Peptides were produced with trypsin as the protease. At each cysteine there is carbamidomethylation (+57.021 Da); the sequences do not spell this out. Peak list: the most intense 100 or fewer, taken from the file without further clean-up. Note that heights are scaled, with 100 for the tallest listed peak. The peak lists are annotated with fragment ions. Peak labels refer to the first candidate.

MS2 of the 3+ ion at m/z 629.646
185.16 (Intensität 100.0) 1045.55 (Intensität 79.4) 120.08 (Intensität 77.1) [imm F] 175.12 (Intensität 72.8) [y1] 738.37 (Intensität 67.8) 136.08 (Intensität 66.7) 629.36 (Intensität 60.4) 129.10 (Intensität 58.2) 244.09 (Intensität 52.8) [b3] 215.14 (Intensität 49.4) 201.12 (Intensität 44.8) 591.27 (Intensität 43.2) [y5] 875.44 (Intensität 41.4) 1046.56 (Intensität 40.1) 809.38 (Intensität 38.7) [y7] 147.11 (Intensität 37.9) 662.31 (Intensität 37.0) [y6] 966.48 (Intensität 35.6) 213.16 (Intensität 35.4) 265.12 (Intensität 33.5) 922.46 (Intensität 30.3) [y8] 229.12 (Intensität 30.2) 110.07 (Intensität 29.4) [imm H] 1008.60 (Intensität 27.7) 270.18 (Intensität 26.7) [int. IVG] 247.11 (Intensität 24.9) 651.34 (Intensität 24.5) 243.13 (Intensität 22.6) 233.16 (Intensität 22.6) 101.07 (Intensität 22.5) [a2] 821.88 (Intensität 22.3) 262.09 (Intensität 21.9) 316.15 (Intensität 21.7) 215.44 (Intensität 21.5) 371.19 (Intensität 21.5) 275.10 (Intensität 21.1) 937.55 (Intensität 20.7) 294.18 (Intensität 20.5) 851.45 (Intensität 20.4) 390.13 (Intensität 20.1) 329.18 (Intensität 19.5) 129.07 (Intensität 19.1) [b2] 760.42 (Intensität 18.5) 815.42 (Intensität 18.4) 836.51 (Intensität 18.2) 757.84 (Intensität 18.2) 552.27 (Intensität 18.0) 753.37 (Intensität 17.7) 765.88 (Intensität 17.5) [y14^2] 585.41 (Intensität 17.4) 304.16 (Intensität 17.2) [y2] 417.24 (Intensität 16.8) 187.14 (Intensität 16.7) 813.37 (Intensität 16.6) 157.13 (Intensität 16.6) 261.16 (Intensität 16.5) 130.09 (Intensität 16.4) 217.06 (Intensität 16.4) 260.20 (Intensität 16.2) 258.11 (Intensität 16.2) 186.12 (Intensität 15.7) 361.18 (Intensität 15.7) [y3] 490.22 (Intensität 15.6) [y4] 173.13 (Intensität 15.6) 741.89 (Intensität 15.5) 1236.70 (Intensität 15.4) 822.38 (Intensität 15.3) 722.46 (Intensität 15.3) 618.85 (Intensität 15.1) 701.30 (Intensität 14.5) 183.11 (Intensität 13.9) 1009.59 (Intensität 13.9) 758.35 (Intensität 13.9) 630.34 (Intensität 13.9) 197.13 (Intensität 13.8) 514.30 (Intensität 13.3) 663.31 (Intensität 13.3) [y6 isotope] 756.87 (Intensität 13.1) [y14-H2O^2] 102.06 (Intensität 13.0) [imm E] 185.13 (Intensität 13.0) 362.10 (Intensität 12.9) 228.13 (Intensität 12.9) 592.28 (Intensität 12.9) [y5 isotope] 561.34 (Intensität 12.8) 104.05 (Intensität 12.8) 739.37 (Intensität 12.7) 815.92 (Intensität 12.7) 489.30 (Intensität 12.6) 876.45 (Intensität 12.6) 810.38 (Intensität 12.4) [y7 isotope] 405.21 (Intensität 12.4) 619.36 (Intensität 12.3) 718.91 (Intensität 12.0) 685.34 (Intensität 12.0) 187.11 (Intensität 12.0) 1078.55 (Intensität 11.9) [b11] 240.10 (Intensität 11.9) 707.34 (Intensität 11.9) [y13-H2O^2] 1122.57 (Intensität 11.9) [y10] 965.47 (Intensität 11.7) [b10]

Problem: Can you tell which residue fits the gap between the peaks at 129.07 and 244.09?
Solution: Measured gap 115.02 versus residue mass 115.03: a match to aspartate (D).

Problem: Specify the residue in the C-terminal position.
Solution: Arginine, i.e. R.

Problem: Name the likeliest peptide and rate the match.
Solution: AGDIVGDHTVLFATEGER (secure)

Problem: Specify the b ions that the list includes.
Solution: b2, b3, b10 and b11.

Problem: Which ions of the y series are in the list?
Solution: y1, y2, y3, y4, y5, y6, y7, y8, y10 and y14.